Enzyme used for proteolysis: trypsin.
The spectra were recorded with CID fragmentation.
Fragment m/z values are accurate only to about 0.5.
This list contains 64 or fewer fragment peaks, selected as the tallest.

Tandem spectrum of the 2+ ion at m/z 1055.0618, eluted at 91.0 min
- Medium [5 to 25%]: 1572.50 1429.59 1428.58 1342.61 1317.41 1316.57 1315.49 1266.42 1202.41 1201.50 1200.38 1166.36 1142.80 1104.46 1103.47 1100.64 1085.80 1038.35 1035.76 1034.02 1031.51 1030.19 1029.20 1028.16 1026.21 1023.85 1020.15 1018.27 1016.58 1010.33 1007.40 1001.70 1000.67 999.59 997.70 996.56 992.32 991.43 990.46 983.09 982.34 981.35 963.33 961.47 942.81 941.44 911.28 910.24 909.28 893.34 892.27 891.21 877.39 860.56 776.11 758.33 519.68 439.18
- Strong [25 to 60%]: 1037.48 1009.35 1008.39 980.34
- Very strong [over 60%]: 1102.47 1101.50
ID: EFLFGSLDVPLSNLETSLK (99%)
Modified residues: none
Mass error: +2.3 ppm
Intensity explained: 34%
Measured neutral mass: 2108.109 Da
Residues whose order the peaks leave open: E1-L3, P10-K19
Matched peaks: 1101.50 = y10+; 1315.49 = y12+; 1428.58 = y13+; 758.33 = y14++; 1572.50 = y15+; 860.56 = y16++; 909.28 = b8+; 1008.39 = b9+; 776.11 = b7-H2O+; 980.34 = a9+; 891.21 = y8+ or b8-H2O+; 990.46 = y18++ or b9-H2O+; 1200.38 = y11+ or b11-H2O+; 1429.59 = y13+ isotope